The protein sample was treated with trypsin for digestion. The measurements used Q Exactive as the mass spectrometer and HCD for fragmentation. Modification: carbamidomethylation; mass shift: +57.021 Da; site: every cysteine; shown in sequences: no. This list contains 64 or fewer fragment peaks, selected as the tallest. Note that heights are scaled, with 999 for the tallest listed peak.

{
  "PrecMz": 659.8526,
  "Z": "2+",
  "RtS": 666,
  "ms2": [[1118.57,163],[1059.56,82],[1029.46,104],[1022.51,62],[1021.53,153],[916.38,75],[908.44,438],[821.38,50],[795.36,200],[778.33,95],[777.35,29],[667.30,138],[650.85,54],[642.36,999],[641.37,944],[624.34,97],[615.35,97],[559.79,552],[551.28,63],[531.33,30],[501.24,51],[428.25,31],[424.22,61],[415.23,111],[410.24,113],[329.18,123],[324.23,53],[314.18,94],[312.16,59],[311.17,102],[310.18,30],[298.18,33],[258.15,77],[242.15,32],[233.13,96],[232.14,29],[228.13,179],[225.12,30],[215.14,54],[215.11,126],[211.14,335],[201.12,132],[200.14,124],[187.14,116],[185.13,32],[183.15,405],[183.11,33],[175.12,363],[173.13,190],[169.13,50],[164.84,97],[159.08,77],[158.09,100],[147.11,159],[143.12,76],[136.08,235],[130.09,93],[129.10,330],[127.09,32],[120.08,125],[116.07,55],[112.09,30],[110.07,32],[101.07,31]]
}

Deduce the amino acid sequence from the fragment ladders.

The precursor m/z of 659.8526 at charge 2+ translates to a neutral mass of 1317.691 Da.

From the C-terminus, the y series, with water plus one proton (19.018) as its origin:
y1 147.11: +128.09 = K
y2 310.18: +163.07 = Y
y3 424.22: +114.04 = N
y5 667.30: +243.08 = possibly D + Q, or E + N (order not shown)
y6 795.36: +128.06 = Q
y7 908.44: +113.08 = L/I
y8 1021.53: +113.09 = L/I
y9 1118.57: +97.04 = P
Final y -> MH+: 200.13 = possibly L/I + S, or T + V (order not shown)

b ladder (N-terminus first), start = proton (1.007):
b2 201.12: +200.11 = possibly L/I + S, or T + V (order not shown)
b3 298.18: +97.06 = P

These steps get as far as [200.11 Da]PLLQ[243.08 Da]NYK, leaving the gaps open. Each L may be isoleucine.

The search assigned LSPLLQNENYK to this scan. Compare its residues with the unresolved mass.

200.11: LS, 200.116 by calculation
243.08: NE, 243.086 by calculation
The whole peptide comes to 1317.693 Da, against 1317.691 measured.

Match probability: 99%
Explained peaks: 147.11 [y(1)], 310.18 [y(2)], 424.22 [y(3)], 667.30 [y(5)], 795.36 [y(6)], 908.44 [y(7)], 1021.53 [y(8)], 1118.57 [y(9)], 559.79 [y(9)^2], 201.12 [b(2)], 298.18 [b(3)], 129.10 [y(1)-H2O], 130.09 [y(1)-NH3], 777.35 [y(6)-H2O], 778.33 [y(6)-NH3], 551.28 [y(9)-NH3^2], 183.11 [b(2)-H2O], 173.13 [a(2)], 650.85 [prec-H2O^2], 324.23 [int. PLL], 101.07 [imm(Q)], 136.08 [imm(Y)]